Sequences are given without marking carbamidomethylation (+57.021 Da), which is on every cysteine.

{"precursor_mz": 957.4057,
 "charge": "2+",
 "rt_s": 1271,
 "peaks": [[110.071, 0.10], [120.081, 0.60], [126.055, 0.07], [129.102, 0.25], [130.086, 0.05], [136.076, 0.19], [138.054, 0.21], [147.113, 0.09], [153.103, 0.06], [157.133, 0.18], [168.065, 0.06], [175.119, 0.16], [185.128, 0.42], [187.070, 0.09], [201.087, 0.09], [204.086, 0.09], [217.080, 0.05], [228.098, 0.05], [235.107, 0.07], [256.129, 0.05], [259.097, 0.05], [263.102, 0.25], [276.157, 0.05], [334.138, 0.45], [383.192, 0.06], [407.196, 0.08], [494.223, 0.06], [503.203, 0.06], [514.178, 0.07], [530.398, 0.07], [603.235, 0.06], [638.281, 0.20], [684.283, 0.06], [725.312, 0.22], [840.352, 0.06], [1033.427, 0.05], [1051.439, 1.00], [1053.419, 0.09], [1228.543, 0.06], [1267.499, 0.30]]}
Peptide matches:
1. IAFDAESEPNN(deam)SSGSMEK: 75%
2. IAFDAESEPN(deam)NSSGSMEK: 25%
Too few site-determining ions to place the modification firmly.
Taxon: Homo sapiens
Precursor neutral mass: 1912.797 Da
Fragment annotation (top candidate):
120.081	immonium F
129.102	y1-H2O
130.086	y1-NH3
147.113	y1
157.133	a2
185.128	b2
187.070	int. DA
201.087	int. AE
217.080	int. ES
235.107	int. FD-CO
263.102	int. FD
276.157	y2
334.138	int. AFD
407.196	y3
494.223	y4
638.281	y6
725.312	y7
840.352	y8
1033.427	y10-H2O
1051.439	y10
1267.499	y12

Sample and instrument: Material from Homo sapiens was analysed. enzyme=trypsin. MS2 fragmentation method: HCD.